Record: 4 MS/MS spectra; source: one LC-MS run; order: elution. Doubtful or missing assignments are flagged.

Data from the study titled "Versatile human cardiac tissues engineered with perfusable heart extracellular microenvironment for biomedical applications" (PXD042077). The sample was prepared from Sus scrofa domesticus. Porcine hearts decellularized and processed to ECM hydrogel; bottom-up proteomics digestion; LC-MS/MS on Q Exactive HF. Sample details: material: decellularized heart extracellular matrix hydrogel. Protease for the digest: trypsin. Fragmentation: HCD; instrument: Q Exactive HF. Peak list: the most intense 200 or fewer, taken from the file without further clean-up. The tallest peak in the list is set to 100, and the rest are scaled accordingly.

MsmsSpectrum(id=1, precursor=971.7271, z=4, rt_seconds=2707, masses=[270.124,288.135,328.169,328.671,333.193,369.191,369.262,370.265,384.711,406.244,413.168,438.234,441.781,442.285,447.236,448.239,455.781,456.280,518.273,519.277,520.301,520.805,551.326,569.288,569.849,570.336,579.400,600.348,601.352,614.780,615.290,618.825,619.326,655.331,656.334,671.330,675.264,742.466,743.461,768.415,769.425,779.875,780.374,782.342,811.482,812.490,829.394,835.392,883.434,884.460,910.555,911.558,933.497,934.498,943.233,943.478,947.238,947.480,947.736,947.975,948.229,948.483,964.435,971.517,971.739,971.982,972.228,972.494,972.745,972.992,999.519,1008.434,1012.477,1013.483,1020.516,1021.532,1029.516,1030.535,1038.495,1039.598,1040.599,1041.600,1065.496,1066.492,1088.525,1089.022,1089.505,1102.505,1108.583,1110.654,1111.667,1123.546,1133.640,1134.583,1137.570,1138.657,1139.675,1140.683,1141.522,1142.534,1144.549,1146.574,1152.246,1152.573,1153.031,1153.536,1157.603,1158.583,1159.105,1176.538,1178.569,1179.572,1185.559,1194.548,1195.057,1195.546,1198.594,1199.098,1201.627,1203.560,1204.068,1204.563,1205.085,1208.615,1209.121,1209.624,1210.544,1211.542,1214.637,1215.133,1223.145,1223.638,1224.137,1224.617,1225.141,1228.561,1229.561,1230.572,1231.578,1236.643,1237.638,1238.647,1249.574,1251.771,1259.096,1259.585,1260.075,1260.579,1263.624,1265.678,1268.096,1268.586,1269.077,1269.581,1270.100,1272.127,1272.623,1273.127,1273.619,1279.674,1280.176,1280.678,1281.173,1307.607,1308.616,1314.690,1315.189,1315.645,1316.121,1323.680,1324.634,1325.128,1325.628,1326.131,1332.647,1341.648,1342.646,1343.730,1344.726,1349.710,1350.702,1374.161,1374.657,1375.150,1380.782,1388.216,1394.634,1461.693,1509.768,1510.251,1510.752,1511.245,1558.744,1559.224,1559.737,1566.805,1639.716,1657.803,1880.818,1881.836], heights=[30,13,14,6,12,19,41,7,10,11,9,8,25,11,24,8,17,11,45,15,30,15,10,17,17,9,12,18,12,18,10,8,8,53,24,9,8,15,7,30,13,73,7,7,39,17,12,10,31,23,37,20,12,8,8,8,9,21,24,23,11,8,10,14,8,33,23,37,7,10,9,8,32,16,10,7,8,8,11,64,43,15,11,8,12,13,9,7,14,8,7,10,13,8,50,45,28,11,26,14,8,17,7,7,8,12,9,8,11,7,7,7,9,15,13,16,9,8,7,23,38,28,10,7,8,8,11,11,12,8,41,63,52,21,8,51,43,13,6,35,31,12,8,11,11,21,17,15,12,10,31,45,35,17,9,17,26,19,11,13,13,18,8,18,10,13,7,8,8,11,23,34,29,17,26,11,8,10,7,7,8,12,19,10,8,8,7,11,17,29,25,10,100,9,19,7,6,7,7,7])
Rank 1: LVRPLYS[+79.9663]VEVIETETARFETEISEEDIHANWK
Confidence: confident, 99%
Fragment annotation: 328.169 = y5++ | 328.671 = y5++ isotope | 333.193 = y2 | 369.262 = b3 | 370.265 = b3 isotope | 384.711 = y6++ | 406.244 = b7-H3PO4++ | 447.236 = y3 | 448.239 = y3 isotope | 455.781 = b8-H3PO4++ | 456.280 = b8-H3PO4++ isotope | 518.273 = y4 | 519.277 = y4 isotope | 520.301 = b9-H3PO4++ | 520.805 = b9-H3PO4++ isotope | 569.288 = b9++ | 579.400 = b5 | 614.780 = y10++ | 618.825 = b10++ | 619.326 = b10++ isotope | 655.331 = y5 | 656.334 = y5 isotope | 671.330 = y11++ | 742.466 = b6 | 768.415 = y6 | 769.425 = y6 isotope | 811.482 = b7-H3PO4 | 812.490 = b7-H3PO4 isotope | 883.434 = y7 | 910.555 = b8-H3PO4 | 911.558 = b8-H3PO4 isotope | 947.238 = prec-H3PO4++++ | 1012.477 = y8 | 1013.483 = y8 isotope | 1039.598 = b9-H3PO4 | 1040.599 = b9-H3PO4 isotope | 1041.600 = b9-H3PO4 2nd isotope | 1088.525 = y18++ | 1089.022 = y18++ isotope | 1102.505 = y27+++ | 1137.570 = b9 | 1138.657 = b10-H3PO4 | 1141.522 = y9 | 1142.534 = y9 isotope | 1153.031 = y19++ | 1153.536 = y19++ isotope | 1194.548 = y20-H2O++ | 1195.057 = y20-H2O++ isotope | 1198.594 = b20-H2O++ | 1199.098 = b20-H2O++ isotope | 1203.560 = y20++ | 1204.068 = y20++ isotope | 1204.563 = y20++ 2nd isotope | 1210.544 = y10-H2O | 1211.542 = y10-H2O isotope | 1223.145 = b21-H3PO4++ | 1223.638 = b21-H3PO4++ isotope | 1224.137 = b21-H3PO4++ 2nd isotope | 1228.561 = y10 | 1229.561 = y10 isotope | 1230.572 = y10 2nd isotope | 1231.578 = y10 3rd isotope | 1236.643 = b10 | 1237.638 = b10 isotope | 1238.647 = b10 2nd isotope | 1259.096 = y21-H2O++ | 1259.585 = y21-NH3++ | 1263.624 = b21-NH3++ | 1268.096 = y21++ | 1272.127 = b21++ | 1272.623 = b21++ isotope | 1273.127 = b21++ 2nd isotope | 1273.619 = b21++ 3rd isotope | 1279.674 = b22-H3PO4++ | 1280.176 = b22-H3PO4++ isotope | 1280.678 = b22-H3PO4++ 2nd isotope | 1281.173 = b22-H3PO4++ 3rd isotope | 1316.121 = y22-NH3++ | 1324.634 = y22++ | 1325.128 = y22++ isotope | 1325.628 = y22++ 2nd isotope | 1326.131 = y22++ 3rd isotope | 1341.648 = y11 | 1342.646 = y11 isotope | 1349.710 = b11 | 1350.702 = b11 isotope | 1374.161 = y23++ | 1374.657 = y23++ isotope | 1375.150 = y23++ 2nd isotope | 1380.782 = b12-H3PO4 | 1509.768 = b26-H3PO4++ | 1558.744 = b26++

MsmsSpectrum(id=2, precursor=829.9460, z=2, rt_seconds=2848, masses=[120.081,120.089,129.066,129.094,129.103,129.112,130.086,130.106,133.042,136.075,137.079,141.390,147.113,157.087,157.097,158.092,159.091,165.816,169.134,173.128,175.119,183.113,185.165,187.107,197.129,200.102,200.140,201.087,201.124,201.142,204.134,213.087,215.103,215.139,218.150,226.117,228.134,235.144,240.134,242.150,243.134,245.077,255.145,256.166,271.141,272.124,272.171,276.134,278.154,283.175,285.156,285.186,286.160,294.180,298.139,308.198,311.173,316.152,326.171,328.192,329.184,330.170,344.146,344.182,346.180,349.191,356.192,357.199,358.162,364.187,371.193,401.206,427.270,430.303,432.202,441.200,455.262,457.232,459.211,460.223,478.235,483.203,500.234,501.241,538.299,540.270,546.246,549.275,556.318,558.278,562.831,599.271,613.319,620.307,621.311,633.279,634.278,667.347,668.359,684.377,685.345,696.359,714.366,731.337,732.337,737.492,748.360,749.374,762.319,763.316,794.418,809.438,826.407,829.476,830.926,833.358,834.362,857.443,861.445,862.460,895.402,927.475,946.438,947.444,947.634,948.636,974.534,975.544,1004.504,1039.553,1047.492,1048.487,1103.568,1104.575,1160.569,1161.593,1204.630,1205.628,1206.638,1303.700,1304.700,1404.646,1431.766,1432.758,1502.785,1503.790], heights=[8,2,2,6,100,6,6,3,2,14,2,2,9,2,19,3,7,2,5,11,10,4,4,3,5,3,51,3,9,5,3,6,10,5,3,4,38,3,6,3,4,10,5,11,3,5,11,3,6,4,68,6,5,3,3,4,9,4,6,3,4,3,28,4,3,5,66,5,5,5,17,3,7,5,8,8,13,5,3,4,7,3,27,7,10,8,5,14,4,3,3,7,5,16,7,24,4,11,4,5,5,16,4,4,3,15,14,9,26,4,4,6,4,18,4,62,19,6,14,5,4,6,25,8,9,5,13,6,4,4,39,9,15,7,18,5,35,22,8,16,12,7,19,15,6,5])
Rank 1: [+57.0215]-VAGAVTELIQAAEAMK
Confidence: probable, 90%
Fragment annotation: 129.066 = internal AG | 129.103 = a1 | 130.086 = y1-NH3 | 130.106 = a1 isotope | 147.113 = y1 | 157.097 = b1 | 173.128 = internal VT-CO | 183.113 = internal VT-H2O | 200.102 = internal QA | 200.140 = a2 | 201.087 = internal AE | 201.124 = internal VT | 201.142 = a2 isotope | 215.139 = internal EL-CO | 228.134 = b2 | 242.150 = internal IQ | 243.134 = internal EL | 271.141 = internal QAA | 272.124 = internal AAE | 278.154 = y2 | 285.156 = b3 | 286.160 = b3 isotope | 326.171 = internal TEL-H2O | 329.184 = internal GAVT | 344.182 = internal TEL | 349.191 = y3 | 356.192 = b4 | 357.199 = b4 isotope | 401.206 = internal AVTE | 427.270 = a5 | 455.262 = b5 | 460.223 = y4-H2O | 478.235 = y4 | 538.299 = b6-H2O | 549.275 = y5 | 556.318 = b6 | 620.307 = y6 | 621.311 = y6 isotope | 667.347 = b7-H2O | 685.345 = b7 | 731.337 = y7-NH3 | 732.337 = y7-NH3 isotope | 748.360 = y7 | 861.445 = y8 | 974.534 = y9 | 975.544 = y9 isotope | 1103.568 = y10 | 1104.575 = y10 isotope | 1204.630 = y11 | 1205.628 = y11 isotope | 1206.638 = y11 2nd isotope | 1303.700 = y12 | 1304.700 = y12 isotope | 1431.766 = y14 | 1432.758 = y14 isotope | 1502.785 = y15 | 1503.790 = y15 isotope

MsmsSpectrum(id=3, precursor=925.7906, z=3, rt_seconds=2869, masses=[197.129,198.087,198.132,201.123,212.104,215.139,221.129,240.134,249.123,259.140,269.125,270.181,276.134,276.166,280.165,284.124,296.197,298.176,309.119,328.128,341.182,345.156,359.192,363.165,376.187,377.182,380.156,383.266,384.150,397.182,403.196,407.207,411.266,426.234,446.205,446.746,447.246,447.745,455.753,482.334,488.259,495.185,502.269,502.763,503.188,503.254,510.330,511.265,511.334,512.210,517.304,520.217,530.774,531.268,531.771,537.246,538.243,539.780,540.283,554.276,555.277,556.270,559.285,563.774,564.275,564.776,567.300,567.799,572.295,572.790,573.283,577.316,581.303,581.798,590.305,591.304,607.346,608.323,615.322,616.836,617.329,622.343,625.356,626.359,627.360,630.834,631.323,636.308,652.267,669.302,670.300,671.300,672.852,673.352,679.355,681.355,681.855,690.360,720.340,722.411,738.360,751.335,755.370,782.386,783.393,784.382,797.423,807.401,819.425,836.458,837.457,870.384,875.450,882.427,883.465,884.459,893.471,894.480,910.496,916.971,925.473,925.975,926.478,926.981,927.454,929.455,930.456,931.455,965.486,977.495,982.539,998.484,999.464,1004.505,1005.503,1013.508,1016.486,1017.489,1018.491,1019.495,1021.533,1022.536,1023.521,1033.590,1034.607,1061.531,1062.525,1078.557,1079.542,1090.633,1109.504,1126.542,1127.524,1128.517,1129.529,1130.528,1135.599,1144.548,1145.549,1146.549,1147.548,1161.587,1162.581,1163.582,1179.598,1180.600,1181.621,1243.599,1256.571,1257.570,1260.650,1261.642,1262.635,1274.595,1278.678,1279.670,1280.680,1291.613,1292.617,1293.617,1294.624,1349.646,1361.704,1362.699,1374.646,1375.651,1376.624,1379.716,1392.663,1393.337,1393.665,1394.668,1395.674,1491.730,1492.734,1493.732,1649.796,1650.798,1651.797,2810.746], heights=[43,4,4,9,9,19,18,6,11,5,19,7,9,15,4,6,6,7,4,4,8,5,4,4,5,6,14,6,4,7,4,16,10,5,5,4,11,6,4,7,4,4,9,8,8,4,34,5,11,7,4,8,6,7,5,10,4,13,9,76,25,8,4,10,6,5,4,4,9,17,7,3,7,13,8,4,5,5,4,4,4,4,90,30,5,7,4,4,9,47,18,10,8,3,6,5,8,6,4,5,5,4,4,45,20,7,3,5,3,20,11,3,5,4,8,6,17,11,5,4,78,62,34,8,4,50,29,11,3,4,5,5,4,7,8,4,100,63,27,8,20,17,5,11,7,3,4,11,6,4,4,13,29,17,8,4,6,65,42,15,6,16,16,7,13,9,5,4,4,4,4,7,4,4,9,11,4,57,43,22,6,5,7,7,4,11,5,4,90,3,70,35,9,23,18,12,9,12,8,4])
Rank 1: [+57.0215]-IMTLVDPNGQGTVTFQSFIDFMTR
Confidence: unlikely, 35%
Could also be: IM[+57.0215]TLVDPNGQGTVTFQSFIDFMTR (unlikely, 30%); IMTLVD[+57.0215]PNGQGTVTFQSFIDFMTR (unlikely, 5%)
The peaks do not settle the modification site.
Fragment annotation, taking the likeliest candidate: 197.129 = internal TL-H2O | 198.132 = internal TL-H2O isotope | 201.123 = internal TV | 212.104 = internal PN | 215.139 = internal TL | 221.129 = internal TF-CO | 249.123 = internal TF | 259.140 = y2-NH3 | 269.125 = y4-NH3++ | 276.134 = internal FQ | 276.166 = y2 | 345.156 = internal FQS-H2O | 359.192 = internal GTVT | 363.165 = internal FQS | 376.187 = internal FID | 377.182 = internal TFQ | 384.150 = internal DPNG | 397.182 = internal PNGQ | 407.207 = y3 | 537.246 = y4-NH3 | 554.276 = y4 | 555.277 = y4 isotope | 563.774 = y9-H2O++ | 564.275 = y9-H2O++ isotope | 564.776 = y9-H2O++ 2nd isotope | 669.302 = y5 | 670.300 = y5 isotope | 671.300 = y5 2nd isotope | 782.386 = y6 | 783.393 = y6 isotope | 929.455 = y7 | 930.456 = y7 isotope | 931.455 = y7 2nd isotope | 999.464 = y8-NH3 | 1016.486 = y8 | 1017.489 = y8 isotope | 1018.491 = y8 2nd isotope | 1019.495 = y8 3rd isotope | 1127.524 = y9-NH3 | 1144.548 = y9 | 1145.549 = y9 isotope | 1146.549 = y9 2nd isotope | 1147.548 = y9 3rd isotope | 1274.595 = y10-NH3 | 1291.613 = y10 | 1292.617 = y10 isotope | 1293.617 = y10 2nd isotope | 1294.624 = y10 3rd isotope | 1374.646 = y11-H2O | 1392.663 = y11 | 1393.665 = y11 isotope | 1394.668 = y11 2nd isotope | 1395.674 = y11 3rd isotope | 1491.730 = y12 | 1492.734 = y12 isotope | 1493.732 = y12 2nd isotope | 1649.796 = y14 | 1650.798 = y14 isotope | 1651.797 = y14 2nd isotope

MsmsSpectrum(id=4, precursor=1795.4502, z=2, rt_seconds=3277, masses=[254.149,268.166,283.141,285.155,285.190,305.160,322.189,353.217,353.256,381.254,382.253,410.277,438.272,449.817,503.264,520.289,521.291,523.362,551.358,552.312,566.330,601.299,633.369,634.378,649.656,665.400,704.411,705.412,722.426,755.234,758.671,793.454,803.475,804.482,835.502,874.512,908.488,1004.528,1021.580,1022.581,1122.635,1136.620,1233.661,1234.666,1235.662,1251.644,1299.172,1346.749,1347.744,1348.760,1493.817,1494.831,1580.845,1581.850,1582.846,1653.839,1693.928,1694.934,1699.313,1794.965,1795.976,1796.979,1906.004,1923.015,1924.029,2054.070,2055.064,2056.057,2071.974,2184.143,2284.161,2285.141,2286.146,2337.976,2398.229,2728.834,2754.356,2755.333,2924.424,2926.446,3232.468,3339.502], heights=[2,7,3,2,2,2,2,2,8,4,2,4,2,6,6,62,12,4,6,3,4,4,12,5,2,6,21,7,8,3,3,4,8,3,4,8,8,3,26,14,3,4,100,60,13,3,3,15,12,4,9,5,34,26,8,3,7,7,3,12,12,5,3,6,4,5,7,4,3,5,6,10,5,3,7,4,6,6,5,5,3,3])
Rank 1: GGAVPIGIGIGNADITEMQTISFIPDFAVAIPTFR as its M+1 isotope
Confidence: confident, 99%
Fragment annotation: 268.166 = internal AVP | 285.155 = b4 | 305.160 = y2-NH3 | 322.189 = y2 | 438.272 = internal PIGIG | 503.264 = y4-NH3 | 520.289 = y4 | 521.291 = y4 isotope | 552.312 = b7 | 601.299 = internal PDFAVA | 633.369 = y5 | 634.378 = y5 isotope | 665.400 = b8 | 704.411 = y6 | 705.412 = y6 isotope | 722.426 = b9 | 803.475 = y7 | 804.482 = y7 isotope | 835.502 = b10 | 874.512 = y8 | 1021.580 = y9 | 1022.581 = y9 isotope | 1136.620 = y10 | 1233.661 = y11 | 1234.666 = y11 isotope | 1235.662 = y11 2nd isotope | 1346.749 = y12 | 1347.744 = y12 isotope | 1493.817 = y13 | 1494.831 = y13 isotope | 1580.845 = y14 | 1581.850 = y14 isotope | 1582.846 = y14 2nd isotope | 1693.928 = y15 | 1694.934 = y15 isotope | 1906.004 = y17-NH3 | 1923.015 = y17 | 1924.029 = y17 isotope | 2054.070 = y18 | 2055.064 = y18 isotope | 2056.057 = y18 2nd isotope | 2284.161 = y20 | 2754.356 = y25